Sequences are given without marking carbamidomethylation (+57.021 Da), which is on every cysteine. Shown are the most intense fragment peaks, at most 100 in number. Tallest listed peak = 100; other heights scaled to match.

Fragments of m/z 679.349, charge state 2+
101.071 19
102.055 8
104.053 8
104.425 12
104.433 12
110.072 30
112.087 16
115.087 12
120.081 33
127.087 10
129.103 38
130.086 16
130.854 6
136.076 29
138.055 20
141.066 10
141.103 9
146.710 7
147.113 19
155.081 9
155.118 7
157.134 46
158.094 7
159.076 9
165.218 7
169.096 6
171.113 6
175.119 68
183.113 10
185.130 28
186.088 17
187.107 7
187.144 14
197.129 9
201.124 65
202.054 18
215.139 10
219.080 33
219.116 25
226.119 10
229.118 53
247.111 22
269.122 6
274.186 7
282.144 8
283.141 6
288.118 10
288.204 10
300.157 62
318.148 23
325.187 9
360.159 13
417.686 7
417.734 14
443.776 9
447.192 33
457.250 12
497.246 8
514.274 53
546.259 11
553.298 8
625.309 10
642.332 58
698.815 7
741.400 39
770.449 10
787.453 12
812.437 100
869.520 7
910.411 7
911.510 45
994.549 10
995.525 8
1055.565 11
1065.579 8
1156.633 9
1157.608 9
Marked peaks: 175.119 is y1 +R; 457.250 is y4 +PNA; 514.274 is y5 +G; 642.332 is y6 +Q; 741.400 is y7 +V; 812.437 is y8 +A; 911.510 is y9 +V; 229.118 is b2 +DL; 300.157 is b3 +A; 447.192 is b4 +M(ox); 546.259 is b5 +V; 158.094 is y1-NH3; 497.246 is y5-NH3; 625.309 is y6-NH3; 994.549 is y10-CH4SO; 1065.579 is y11-CH4SO; 282.144 is b3-H2O; 553.298 is b6-CH4SO; 201.124 is a2; 127.087 is int GP-CO; 155.081 is int GP; 157.134 is int LA-CO; 171.113 is int VA; 185.130 is int LA; 186.088 is int QG; 219.080 is int AM(ox); 219.116 is int M(ox)V-CO; 247.111 is int M(ox)V; 269.122 is int GPN; 283.141 is int QGP; 318.148 is int AM(ox)V; 101.071 is immonium Q; 104.053 is immonium M; 112.087 is immonium R-NH3
Peptide matches: {"DLAM(ox)VAVQGPNAR": "99%"}
Formula: C56H96N18O19S; Intensity explained: 64%; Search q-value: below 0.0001

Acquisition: The analysed material came from Bordetella bronchiseptica. Sample conditions: material: cells; medium: Stainer-Scholte medium. The digest was prepared with trypsin. Measured on Q Exactive.